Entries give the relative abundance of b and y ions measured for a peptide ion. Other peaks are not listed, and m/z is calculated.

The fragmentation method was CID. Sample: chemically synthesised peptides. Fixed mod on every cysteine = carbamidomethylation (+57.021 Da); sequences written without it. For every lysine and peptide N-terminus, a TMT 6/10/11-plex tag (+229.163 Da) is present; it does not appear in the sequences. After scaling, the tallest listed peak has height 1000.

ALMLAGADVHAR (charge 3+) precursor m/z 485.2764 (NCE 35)
175.119;60 [y1], 192.111;60 [y3^2], 241.645;180 [y4^2], 246.156;160 [y2]
299.159;160 [y5^2], 334.677;210 [y6^2], 363.188;650 [y7^2], 383.215;460 [y3]
398.707;580 [y8^2], 414.291;110 [b2], 455.249;80 [y9^2], 545.332;830 [b3]
597.310;620 [y5], 604.837;200 [b10^2], 640.355;140 [b11^2], 658.416;1000 [b4]
668.347;220 [y6], 725.369;890 [y7], 729.453;400 [b5], 786.474;240 [b6]
796.406;260 [y8], 857.512;40 [b7], 909.490;20 [y9], 972.539;120 [b8]
1071.607;40 [b9]

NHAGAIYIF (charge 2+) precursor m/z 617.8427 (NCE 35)
279.170;20 [y2], 305.169;10 [b4^2], 340.688;70 [b5^2], 397.230;170 [b6^2]
442.234;20 [y3], 478.761;1000 [b7^2], 481.272;10 [b2], 535.303;690 [b8^2]
552.309;10 [b3], 680.368;30 [b5], 793.452;100 [b6], 956.515;50 [b7]

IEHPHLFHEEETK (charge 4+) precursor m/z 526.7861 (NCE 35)
239.165;20 [y2^2], 343.254;10 [b1], 376.276;220 [y1], 472.297;110 [b2]
477.323;320 [y2], 478.779;50 [b6^2], 499.263;10 [y10^3], 500.260;1000 [b10^3]
501.259;830 [y6^2], 543.274;20 [b11^3], 544.949;50 [y11^3], 552.314;100 [b7^2]
574.793;40 [y7^2], 606.366;350 [y3], 609.356;550 [b3], 620.843;360 [b8^2]
631.335;130 [y8^2], 685.364;140 [b9^2], 699.864;50 [y9^2], 735.409;110 [y4]
748.391;30 [y10^2], 749.886;60 [b10^2], 814.407;30 [b11^2], 864.451;20 [y5]

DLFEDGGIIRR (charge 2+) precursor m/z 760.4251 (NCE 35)
331.220;10 [y2], 336.219;90 [y6^2], 345.197;160 [b1], 458.281;40 [b2]
557.388;50 [y4], 588.330;330 [y10^2], 605.350;40 [b3], 614.410;10 [y5]
671.431;770 [y6], 673.369;270 [b10^2], 734.392;180 [b4], 786.458;80 [y7]
849.419;1000 [b5], 906.441;10 [b6], 1062.569;10 [y9], 1076.546;20 [b8]
1175.653;80 [y10], 1189.630;20 [b9], 1345.731;210 [b10]

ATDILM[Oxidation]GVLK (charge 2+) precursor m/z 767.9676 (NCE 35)
376.276;286 [y1], 489.360;286 [y2], 517.282;1000 [b3], 630.366;286 [b4]
645.450;286 [y4], 743.450;286 [b5], 905.569;143 [y6], 1018.653;428 [y7]
1046.575;143 [b8], 1159.659;143 [b9]

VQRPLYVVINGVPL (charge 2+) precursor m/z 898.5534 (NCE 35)
592.871;50 [b8^2], 649.413;60 [b9^2], 706.435;60 [b10^2], 734.945;640 [b11^2]
784.480;1000 [b12^2], 833.006;20 [b13^2], 1085.667;20 [b7], 1184.735;30 [b8]
1297.819;20 [b9], 1468.884;10 [b11], 1567.952;110 [b12]

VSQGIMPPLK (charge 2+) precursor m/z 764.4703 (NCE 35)
329.239;100 [b1], 376.276;140 [y1], 416.271;40 [b2], 489.360;30 [y2]
544.329;110 [b3], 586.413;130 [y3], 601.351;100 [b4], 683.465;1000 [y4]
714.435;430 [b5], 814.506;290 [y5], 845.475;650 [b6], 927.590;30 [y6]
942.528;40 [b7], 984.611;100 [y7], 1039.581;10 [b8], 1112.670;30 [y8]
1152.665;80 [b9], 1199.702;220 [y9]

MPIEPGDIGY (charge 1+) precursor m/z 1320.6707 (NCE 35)
458.263;20 [b2], 571.348;110 [b3], 621.288;270 [y6], 700.390;650 [b4]
750.330;30 [y7], 797.443;20 [b5], 854.464;30 [b6], 960.467;270 [y9]
969.491;1000 [b7], 1082.575;300 [b8], 1139.597;300 [b9]

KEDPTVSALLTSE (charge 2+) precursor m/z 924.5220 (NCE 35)
562.308;10 [y5], 564.837;70 [b6^2], 587.428;30 [b1], 608.353;100 [b7^2]
643.871;510 [b8^2], 700.414;1000 [b9^2], 716.471;40 [b2], 720.377;10 [y7]
756.956;740 [b10^2], 807.479;310 [b11^2], 819.446;10 [y8], 831.498;610 [b3]
850.995;80 [b12^2], 1017.546;160 [y10], 1029.598;20 [b5], 1128.667;110 [b6]
1215.698;30 [b7], 1286.736;60 [b8], 1399.820;70 [b9], 1512.904;40 [b10]